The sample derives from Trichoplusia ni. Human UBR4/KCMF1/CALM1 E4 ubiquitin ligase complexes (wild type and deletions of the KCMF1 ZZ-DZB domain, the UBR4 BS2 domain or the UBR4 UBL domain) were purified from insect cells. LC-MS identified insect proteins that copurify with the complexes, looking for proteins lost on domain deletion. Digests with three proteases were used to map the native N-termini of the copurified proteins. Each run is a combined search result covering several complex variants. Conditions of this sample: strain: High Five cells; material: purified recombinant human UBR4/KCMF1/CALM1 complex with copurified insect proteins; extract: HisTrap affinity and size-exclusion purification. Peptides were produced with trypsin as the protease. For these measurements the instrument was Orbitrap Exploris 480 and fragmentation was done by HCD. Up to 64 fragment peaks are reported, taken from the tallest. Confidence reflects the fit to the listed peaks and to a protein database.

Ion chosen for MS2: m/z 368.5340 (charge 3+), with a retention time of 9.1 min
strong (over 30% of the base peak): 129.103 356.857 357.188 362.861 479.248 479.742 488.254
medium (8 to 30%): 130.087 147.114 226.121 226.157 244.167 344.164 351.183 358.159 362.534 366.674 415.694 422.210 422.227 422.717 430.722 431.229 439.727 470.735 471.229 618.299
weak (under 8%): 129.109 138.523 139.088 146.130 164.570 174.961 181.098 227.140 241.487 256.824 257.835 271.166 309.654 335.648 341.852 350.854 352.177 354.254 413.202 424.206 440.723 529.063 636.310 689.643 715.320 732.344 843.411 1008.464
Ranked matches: {"KNPKPEKPK plus a calcium ion in place of two protons (+37.947 Da), site not determined": "90%"}
Species: Trichoplusia ni
Measured neutral mass: 1102.580 Da
Identified fragments: 147.114 -> y1; 244.167 -> y2; 636.310 -> y5; 431.229 -> y7(2+); 488.254 -> y8(2+); 732.344 -> b6; 366.674 -> b6(2+); 430.722 -> b7(2+); 479.248 -> b8(2+); 129.103 -> y1-H2O; 130.087 -> y1-NH3; 226.157 -> y2-H2O; 227.140 -> y2-NH3; 354.254 -> y3-H2O; 618.299 -> y5-H2O; 309.654 -> y5-H2O(2+); 422.227 -> y7-H2O(2+); 422.717 -> y7-NH3(2+); 479.742 -> y8-NH3(2+); 226.121 -> b2-NH3; 715.320 -> b6-NH3; 358.159 -> b6-NH3(2+); 843.411 -> b7-NH3; 422.210 -> b7-NH3(2+); 470.735 -> b8-NH3(2+); 362.534 -> precursor-H2O(3+); 362.861 -> precursor-NH3(3+)